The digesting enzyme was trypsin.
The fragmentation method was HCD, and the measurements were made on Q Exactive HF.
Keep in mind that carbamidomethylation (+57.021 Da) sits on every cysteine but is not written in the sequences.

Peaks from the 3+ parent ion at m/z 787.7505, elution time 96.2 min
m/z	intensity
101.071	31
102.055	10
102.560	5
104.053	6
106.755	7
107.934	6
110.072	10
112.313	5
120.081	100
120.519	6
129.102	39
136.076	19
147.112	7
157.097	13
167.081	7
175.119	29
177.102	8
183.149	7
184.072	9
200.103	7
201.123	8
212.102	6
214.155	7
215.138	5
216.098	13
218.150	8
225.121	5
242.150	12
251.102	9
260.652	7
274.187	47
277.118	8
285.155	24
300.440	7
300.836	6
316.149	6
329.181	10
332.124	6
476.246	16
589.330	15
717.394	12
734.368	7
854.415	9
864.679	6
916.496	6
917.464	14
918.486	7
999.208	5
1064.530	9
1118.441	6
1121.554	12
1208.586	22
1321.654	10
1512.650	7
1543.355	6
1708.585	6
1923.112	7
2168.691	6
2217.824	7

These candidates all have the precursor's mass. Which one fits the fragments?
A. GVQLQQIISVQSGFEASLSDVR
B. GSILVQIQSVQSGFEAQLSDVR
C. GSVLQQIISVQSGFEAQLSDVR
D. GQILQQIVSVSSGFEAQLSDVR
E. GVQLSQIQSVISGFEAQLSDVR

GVQLSQIQSVISGFEAQLSDVR, choice E. Matched b and y fragment ions: 7 for A, 9 for B, 9 for C, 9 for D and 12 for E.

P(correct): 99%
Ion assignments:
ion	m/z
immonium Q	101.071
immonium E	102.055
immonium F	120.081
a2	129.102
b2	157.097
y1	175.119
int(AQ)	200.103
int(LS)	201.123
int(QL-CO)	214.155
int(SQ)	216.098
int(QL)	242.150
y2	274.187
int(FE)	277.118
b3	285.155
int(LSD)	316.149
int(QLS)	329.181
y4	476.246
y5	589.330
y6	717.394
y8	917.464
y9	1064.530
y10	1121.554
y11	1208.586
y12	1321.654